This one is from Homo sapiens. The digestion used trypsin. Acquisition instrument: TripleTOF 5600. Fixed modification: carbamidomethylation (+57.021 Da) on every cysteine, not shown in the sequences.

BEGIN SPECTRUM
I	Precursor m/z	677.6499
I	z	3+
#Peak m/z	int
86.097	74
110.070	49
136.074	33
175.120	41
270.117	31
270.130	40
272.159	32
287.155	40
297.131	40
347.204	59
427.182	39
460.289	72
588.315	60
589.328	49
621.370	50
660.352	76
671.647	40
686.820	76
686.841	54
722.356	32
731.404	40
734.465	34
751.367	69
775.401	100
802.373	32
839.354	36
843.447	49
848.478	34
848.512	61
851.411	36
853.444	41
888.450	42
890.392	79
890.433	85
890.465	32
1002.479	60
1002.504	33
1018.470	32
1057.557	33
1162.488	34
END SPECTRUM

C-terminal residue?
The residue is arginine (R).

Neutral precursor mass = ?
(m/z − 1.00728) × 3 = 2029.928 Da.

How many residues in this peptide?
A total of 16 residues.

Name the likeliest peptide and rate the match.
QWLCAPLCNHYAINDR
Chance of being right: 99%

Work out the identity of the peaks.
mz,ion
86.097,L/I immonium
110.070,H immonium
136.074,Y immonium
175.120,y1
287.155,a2
297.131,b2-18
588.315,y5
671.647,precursor-18^3+
686.820,y11^2+
722.356,y12^2+
751.367,y6
802.373,y13^2+
851.411,b7-18
888.450,y7
1002.479,y8
1162.488,y9

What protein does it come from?
DNA mismatch repair protein Msh6 (MSH6, P52701), residues 776 to 791.

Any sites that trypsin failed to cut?
Missed sites: 0.